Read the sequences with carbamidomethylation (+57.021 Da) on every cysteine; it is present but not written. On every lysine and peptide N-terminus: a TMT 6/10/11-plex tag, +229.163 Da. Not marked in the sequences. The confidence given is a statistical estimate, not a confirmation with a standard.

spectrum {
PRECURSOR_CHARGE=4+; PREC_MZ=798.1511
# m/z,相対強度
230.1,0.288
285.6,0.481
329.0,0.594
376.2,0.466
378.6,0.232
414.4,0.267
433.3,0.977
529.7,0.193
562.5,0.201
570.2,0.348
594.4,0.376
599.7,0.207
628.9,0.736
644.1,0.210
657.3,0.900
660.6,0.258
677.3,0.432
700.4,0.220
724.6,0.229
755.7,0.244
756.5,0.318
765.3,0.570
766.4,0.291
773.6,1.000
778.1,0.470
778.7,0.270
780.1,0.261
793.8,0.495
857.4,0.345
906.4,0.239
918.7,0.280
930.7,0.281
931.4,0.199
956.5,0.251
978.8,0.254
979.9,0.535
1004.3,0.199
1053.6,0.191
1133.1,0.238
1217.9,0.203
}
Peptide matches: {"VNSNGKES[Phospho]PGSSEFFQEAVSHGK": 0.95}
Mods: phosphorylation on S8
Share of listed intensity explained: 70%
Protein's organism: Homo sapiens
Neutral mass: 3188.575 Da
Fragment matches: y3²⁺ = 285.6 | b1 or y4²⁺ = 329.0 | y1 = 376.2 | y5²⁺ = 378.6 | y6²⁺ = 414.4 | y2 = 433.3 | b6²⁺ = 529.7 | y3 = 570.2 | b7²⁺ = 594.4 | b8-H3PO4²⁺ = 628.9 | y4 = 657.3 | b9-H3PO4²⁺ = 677.3 | y5 = 756.5 | parent-H3PO4⁴⁺ = 773.6 | parent-H2O⁴⁺ = 793.8 | b13-H3PO4²⁺ = 857.4 | b13²⁺ = 906.4 | y15²⁺ = 918.7 | b14-H3PO4²⁺ = 931.4 | y7 = 956.5 | b14²⁺ = 979.9 | b15²⁺ = 1053.6 | b17-H3PO4²⁺ = 1133.1 | b18²⁺ or b19-H3PO4²⁺ = 1217.9

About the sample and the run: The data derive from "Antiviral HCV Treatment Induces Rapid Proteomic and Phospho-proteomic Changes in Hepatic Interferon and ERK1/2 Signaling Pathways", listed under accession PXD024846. Species sampled: Homo sapiens. Lysates reduced, alkylated, methanol/chloroform precipitated, LysC/trypsin digested, TMT10plex labelled, pooled; Fe-NTA phosphopeptide enrichment; nanoLC C18 Orbitrap, SPS-MS3 (HCD) and a second HCD-MS2 ion-trap analysis. The sample: material: liver biopsy; clinical group: chronic hepatitis C virus infection; treatment: before and after direct-acting antiviral therapy mixed in TMT plex. MS used: Orbitrap Fusion. The fragment scans are low resolution (about ±0.5 m/z).